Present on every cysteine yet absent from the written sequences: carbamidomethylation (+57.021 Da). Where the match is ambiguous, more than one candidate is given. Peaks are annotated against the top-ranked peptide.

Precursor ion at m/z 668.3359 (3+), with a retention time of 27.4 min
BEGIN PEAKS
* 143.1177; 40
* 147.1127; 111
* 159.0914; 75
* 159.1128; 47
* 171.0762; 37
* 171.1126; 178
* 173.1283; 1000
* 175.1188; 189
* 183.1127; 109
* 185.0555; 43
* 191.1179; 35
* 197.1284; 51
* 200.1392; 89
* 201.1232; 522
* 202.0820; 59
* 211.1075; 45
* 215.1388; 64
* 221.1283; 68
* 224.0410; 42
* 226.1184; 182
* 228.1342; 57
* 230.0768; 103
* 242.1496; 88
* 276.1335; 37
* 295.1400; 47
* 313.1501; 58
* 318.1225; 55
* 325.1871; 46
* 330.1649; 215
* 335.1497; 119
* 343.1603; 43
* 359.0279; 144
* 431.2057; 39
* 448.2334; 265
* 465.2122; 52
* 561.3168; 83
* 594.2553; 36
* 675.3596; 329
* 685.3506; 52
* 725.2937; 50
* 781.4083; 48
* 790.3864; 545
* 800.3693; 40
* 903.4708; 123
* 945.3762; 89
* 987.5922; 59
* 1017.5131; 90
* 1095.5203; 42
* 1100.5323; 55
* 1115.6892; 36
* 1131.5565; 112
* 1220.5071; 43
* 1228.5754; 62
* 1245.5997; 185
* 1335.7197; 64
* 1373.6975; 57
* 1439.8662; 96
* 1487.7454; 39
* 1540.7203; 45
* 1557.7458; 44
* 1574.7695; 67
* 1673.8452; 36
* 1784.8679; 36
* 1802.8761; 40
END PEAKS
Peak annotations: 175.1188 y1 +R, 335.1497 y2 +C, 448.2334 y3 +L, 561.3168 y4 +I, 675.3596 y5 +N, 790.3864 y6 +D, 903.4708 y7 +I, 1017.5131 y8 +N, 1131.5565 y9 +N, 1245.5997 y10 +N, 1373.6975 y11 +K, 1487.7454 y12 +N, 1574.7695 y13 +S, 1673.8452 y14 +V, 1802.8761 y15 +E, 201.1232 b2 +SL, 330.1649 b3 +E, 1100.5323 b10, 318.1225 y2-NH3, 431.2057 y3-NH3, 1228.5754 y10-NH3, 1557.7458 y13-NH3, 1784.8679 y15-H2O, 183.1127 b2-H2O, 173.1283 a2, 200.1392 int. NI-CO, 202.0820 int. SN, 228.1342 int. NI, 230.0768 int. DN, 343.1603 int. NID
Call: SLEVSNKNNNIDNILCR
How sure: very strong
Theoretical neutral mass: 2001.9902 Da
Precursor mass error: -2.2 ppm
Intensity explained: 69%
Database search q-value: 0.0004
Organism: Plasmodium falciparum

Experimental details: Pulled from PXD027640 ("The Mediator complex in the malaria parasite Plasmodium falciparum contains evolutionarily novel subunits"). The biological source of the sample is Plasmodium falciparum 3D7. Conditions of this sample: strain: 3D7; genotype: PfMed31 HA-tagged; treatment: bait: PfMed31-HA. Digestion of the proteins employed trypsin. Spectrometer: Q Exactive.